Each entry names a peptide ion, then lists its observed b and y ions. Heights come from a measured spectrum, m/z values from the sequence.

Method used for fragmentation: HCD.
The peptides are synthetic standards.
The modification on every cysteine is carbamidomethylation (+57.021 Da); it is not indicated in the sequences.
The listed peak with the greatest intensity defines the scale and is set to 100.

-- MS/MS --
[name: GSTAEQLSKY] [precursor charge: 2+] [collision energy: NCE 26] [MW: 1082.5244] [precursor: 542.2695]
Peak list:
145.061 | 16 "b2"; 182.081 | 83 "y1"; 246.108 | 8 "b3"; 310.176 | 55 "y2"; 317.146 | 16 "b4"
384.200 | 5 "y6^2+"; 397.208 | 64 "y3"; 419.719 | 3 "y7^2+"; 446.188 | 14 "b5"; 451.733 | 10 "b9^2+"
470.243 | 40 "y8^2+"; 510.292 | 36 "y4"; 513.759 | 4 "y9^2+"; 574.247 | 16 "b6"; 638.351 | 57 "y5"
687.331 | 33 "b7"; 767.393 | 100 "y6"; 774.363 | 38 "b8"; 838.430 | 89 "y7"; 902.458 | 24 "b9"
939.478 | 45 "y8"

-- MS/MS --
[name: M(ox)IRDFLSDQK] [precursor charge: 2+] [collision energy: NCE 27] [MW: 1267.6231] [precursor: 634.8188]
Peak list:
147.113 | 31 "y1"; 261.127 | 2 "b2"; 275.171 | 86 "y2"; 340.165 | 1 "b5^2+"; 390.198 | 8 "y3"
396.707 | 3 "b6^2+"; 417.228 | 2 "b3"; 440.223 | 3 "b7^2+"; 477.230 | 14 "y4"; 497.737 | 7 "b8^2+"
504.759 | 1 "y8^2+"; 532.255 | 12 "b4"; 561.301 | 2 "y9^2+"; 561.766 | 3 "b9^2+"; 590.314 | 4 "y5"
679.323 | 8 "b5"; 737.383 | 9 "y6"; 792.407 | 24 "b6"; 852.410 | 3 "y7"; 879.439 | 14 "b7"
994.466 | 100 "b8"; 1008.511 | 1 "y8"; 1122.525 | 22 "b9"

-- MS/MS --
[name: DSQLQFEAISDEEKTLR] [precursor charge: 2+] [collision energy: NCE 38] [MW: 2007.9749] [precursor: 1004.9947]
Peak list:
175.119 | 29 "y1"; 203.066 | 22 "b2"; 288.203 | 10 "y2"; 331.125 | 79 "b3"; 389.251 | 11 "y3"
444.209 | 41 "b4"; 489.249 | 5 "y8^2+"; 517.346 | 35 "y4"; 545.791 | 2 "y9^2+"; 572.267 | 9 "b5"
645.830 | 1 "y11^2+"; 646.388 | 28 "y5"; 719.336 | 7 "b6"; 775.431 | 72 "y6"; 848.378 | 2 "b7"
890.458 | 23 "y7"; 919.416 | 2 "b8"; 977.490 | 100 "y8"; 1090.574 | 53 "y9"; 1161.611 | 78 "y10"
1290.654 | 57 "y11"; 1437.722 | 70 "y12"; 1565.781 | 16 "y13"; 1678.865 | 5 "y14"

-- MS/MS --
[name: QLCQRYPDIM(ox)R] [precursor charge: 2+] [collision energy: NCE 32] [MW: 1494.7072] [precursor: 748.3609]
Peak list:
175.119 | 29 "y1"; 242.150 | 6 "b2"; 402.181 | 4 "b3"; 435.238 | 41 "y3"; 647.318 | 8 "y5"
686.340 | 10 "b5"; 849.404 | 6 "b6"; 1061.483 | 100 "b8"; 1174.567 | 14 "b9"

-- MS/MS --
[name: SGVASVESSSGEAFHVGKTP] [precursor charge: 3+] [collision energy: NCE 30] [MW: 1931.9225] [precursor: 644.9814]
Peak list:
116.071 | 36 "y1"; 145.061 | 8 "b2"; 217.118 | 29 "y2"; 244.129 | 100 "b3"; 315.166 | 32 "b4"
319.685 | 1 "y6^2+"; 345.213 | 3 "y3"; 393.219 | 1 "y7^2+"; 402.198 | 8 "b5"; 402.235 | 12 "y4"
428.737 | 1 "y8^2+"; 493.259 | 1 "y9^2+"; 501.303 | 6 "y5"; 521.769 | 3 "y10^2+"; 565.285 | 6 "y11^2+"
608.801 | 10 "y12^2+"; 630.309 | 2 "b7"; 638.362 | 10 "y6"; 652.318 | 23 "y13^2+"; 716.839 | 35 "y14^2+"
717.341 | 25 "b8"; 766.373 | 18 "y15^2+"; 785.430 | 5 "y7"; 809.889 | 28 "y16^2+"; 845.408 | 28 "y17^2+"
856.468 | 6 "y8"; 894.942 | 1 "y18^2+"; 909.437 | 1 "b19^2+"; 985.510 | 2 "y9"; 1042.532 | 7 "y10"
1129.564 | 8 "y11"; 1216.596 | 9 "y12"; 1303.628 | 8 "y13"; 1432.670 | 3 "y14"

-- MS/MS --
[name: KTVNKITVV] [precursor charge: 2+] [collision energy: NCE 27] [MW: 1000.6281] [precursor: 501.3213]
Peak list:
118.086 | 12 "y1"; 217.155 | 34 "y2"; 230.150 | 13 "b2"; 318.202 | 6 "y3"; 329.218 | 13 "b3"
342.724 | 2 "b6^2+"; 393.248 | 16 "b7^2+"; 431.286 | 2 "y4"; 442.782 | 100 "b8^2+"; 559.381 | 6 "y5"
571.356 | 15 "b5"; 673.424 | 14 "y6"; 684.440 | 35 "b6"; 772.493 | 32 "y7"; 785.488 | 36 "b7"
873.540 | 50 "y8"; 884.556 | 19 "b8"

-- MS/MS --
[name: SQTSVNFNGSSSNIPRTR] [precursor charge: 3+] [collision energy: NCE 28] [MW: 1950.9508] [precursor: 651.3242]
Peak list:
175.119 | 1 "y1"; 216.098 | 32 "b2"; 265.164 | 1 "y4^2+"; 317.146 | 6 "b3"; 404.178 | 1 "b4"
465.759 | 1 "y8^2+"; 503.246 | 1 "b5"; 509.275 | 1 "y9^2+"; 529.320 | 2 "y4"; 537.786 | 5 "y10^2+"
594.808 | 14 "y11^2+"; 668.342 | 16 "y12^2+"; 725.363 | 52 "y13^2+"; 774.898 | 21 "y14^2+"; 818.414 | 47 "y15^2+"
868.937 | 100 "y16^2+"

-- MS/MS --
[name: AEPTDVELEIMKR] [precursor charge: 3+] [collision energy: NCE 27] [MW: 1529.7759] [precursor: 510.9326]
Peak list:
175.119 | 3 "y1"; 201.087 | 21 "b2"; 274.173 | 2 "y4^2+"; 303.214 | 2 "y2"; 338.694 | 1 "y5^2+"
395.236 | 2 "y6^2+"; 434.254 | 4 "y3"; 459.758 | 2 "y7^2+"; 509.292 | 3 "y8^2+"; 547.338 | 5 "y4"
566.805 | 12 "y9^2+"; 617.329 | 19 "y10^2+"; 665.855 | 100 "y11^2+"; 676.381 | 5 "y5"; 730.377 | 1 "y12^2+"
789.465 | 4 "y6"; 918.508 | 6 "y7"; 1017.576 | 2 "y8"; 1132.603 | 3 "y9"; 1233.651 | 2 "y10"